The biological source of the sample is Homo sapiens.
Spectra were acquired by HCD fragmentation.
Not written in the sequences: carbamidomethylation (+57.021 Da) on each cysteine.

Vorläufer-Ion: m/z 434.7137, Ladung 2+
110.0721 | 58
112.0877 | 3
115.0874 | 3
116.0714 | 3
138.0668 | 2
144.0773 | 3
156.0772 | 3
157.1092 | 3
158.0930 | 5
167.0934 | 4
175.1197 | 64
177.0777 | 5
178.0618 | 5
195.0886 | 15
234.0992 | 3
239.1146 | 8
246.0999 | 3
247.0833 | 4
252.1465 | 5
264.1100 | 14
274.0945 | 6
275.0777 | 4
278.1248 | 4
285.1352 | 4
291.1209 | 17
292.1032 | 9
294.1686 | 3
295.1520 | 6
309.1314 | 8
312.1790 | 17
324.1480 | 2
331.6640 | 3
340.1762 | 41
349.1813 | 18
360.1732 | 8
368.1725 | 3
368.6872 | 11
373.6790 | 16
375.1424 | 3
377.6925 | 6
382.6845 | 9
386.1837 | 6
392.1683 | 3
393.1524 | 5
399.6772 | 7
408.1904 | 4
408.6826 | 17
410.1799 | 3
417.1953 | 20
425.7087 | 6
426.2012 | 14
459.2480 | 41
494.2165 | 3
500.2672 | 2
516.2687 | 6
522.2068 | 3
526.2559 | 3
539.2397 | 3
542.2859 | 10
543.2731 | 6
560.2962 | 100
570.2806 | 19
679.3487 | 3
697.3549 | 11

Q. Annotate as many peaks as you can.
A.
- 175.1197: y1
- 312.1790: y2
- 459.2480: y3
- 560.2962: y4
- 697.3549: y5
- 349.1813: y5++
- 377.6925: y6++
- 309.1314: b3
- 410.1799: b4
- 157.1092: y1-H2O
- 158.0930: y1-NH3
- 294.1686: y2-H2O
- 295.1520: y2-NH3
- 542.2859: y4-H2O
- 543.2731: y4-NH3
- 679.3487: y5-H2O
- 340.1762: y5-H2O++
- 368.6872: y6-H2O++
- 291.1209: b3-H2O
- 292.1032: b3-NH3
- 392.1683: b4-H2O
- 393.1524: b4-NH3
- 539.2397: b5-H2O
- 144.0773: a2
- 425.7087: parent-H2O++
- 426.2012: parent-NH3++
- 167.0934: internal-GH-CO
- 195.0886: internal-GH
- 239.1146: internal-HT
- 285.1352: internal-FH
- 368.1725: internal-HTF-H2O
- 386.1837: internal-HTF
- 110.0721: H immonium
- 112.0877: R-NH3 immonium

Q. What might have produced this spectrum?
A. NGHTFHR
Probability correct: 99%